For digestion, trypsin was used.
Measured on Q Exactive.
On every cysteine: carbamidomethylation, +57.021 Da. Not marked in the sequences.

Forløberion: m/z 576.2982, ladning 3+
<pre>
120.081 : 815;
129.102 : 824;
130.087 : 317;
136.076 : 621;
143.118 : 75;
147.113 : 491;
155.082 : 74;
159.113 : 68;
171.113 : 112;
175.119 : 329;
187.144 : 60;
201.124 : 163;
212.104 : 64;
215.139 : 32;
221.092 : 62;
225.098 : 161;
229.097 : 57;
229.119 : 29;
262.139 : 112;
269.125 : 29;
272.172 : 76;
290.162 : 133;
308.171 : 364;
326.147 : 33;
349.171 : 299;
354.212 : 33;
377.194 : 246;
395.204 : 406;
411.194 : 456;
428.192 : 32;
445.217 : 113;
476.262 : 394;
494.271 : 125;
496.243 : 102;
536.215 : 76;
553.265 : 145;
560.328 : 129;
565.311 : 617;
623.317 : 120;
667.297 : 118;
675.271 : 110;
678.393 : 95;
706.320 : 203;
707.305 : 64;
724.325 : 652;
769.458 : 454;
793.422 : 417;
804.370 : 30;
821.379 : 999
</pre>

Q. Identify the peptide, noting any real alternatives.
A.
1. GIHSVAIDLPGNGFSDK, 99%

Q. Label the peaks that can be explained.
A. 821.379 is y8, 129.102 is y1-H2O, 120.081 is imm F, 724.325 is y7, 565.311 is b6, 147.113 is y1, 411.194 is y8++, 793.422 is b8, 395.204 is b4, 476.262 is b5-H2O, 308.171 is b3, 130.087 is y1-NH3, 349.171 is y3, 377.194 is b4-H2O, 706.320 is y7-H2O, 201.124 is int ID-CO, 225.098 is int HS, 553.265 is y5, 290.162 is b3-H2O, 494.271 is b5, 667.297 is y6, 262.139 is y2, 171.113 is b2, 496.243 is y4, 678.393 is b7, 143.118 is a2, 155.082 is int PG, 707.305 is y7-NH3, 326.147 is int PGNG, 229.119 is int ID, 269.125 is int PGN

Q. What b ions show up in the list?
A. b2, b3, b4, b5, b6, b7 and b8.

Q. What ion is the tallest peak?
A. Peak at m/z 821.379, assigned y8: the last 8 residues (PGNGFSDK), charge 1+.